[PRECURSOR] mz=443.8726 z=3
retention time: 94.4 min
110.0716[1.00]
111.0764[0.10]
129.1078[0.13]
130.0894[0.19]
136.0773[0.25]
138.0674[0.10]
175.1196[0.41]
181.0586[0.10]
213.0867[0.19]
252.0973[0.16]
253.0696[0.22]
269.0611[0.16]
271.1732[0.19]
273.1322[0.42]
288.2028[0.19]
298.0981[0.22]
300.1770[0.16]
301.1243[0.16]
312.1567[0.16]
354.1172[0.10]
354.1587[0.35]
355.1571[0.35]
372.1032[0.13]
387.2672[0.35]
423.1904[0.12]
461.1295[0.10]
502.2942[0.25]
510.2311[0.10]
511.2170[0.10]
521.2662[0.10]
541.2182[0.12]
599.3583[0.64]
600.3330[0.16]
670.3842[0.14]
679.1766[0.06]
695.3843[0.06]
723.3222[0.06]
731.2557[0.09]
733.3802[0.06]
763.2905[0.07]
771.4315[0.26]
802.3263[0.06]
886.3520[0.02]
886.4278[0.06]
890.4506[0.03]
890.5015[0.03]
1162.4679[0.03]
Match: NM(ox)C(cam)HTAPDVLR (0.99)
Molecular formula: C53H88N18O18S2
Monoisotopic mass: 1328.5965 Da
Share of listed intensity explained: 44%
Backbone bonds with an ion: 7 of 10
Residues the ladder does not order: N1-H4
Annotation: imm(H) = 110.0716 | y1 = 175.1196 | y3 = 387.2672 | y7 = 771.4315 | y4 = 502.2942 | internal-C(cam)H = 298.0981 | internal-PD = 213.0867 | y2 = 288.2028 | y2-NH3 = 271.1732 | y5^2 = 300.1770 | internal-PDV = 312.1567 | y6 = 670.3842 | imm(H)+i = 111.0764 | b6 = 731.2557

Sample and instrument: In terms of species, the sample is from Arabidopsis thaliana. The proteins were cleaved with trypsin. Instrument | TripleTOF 5600.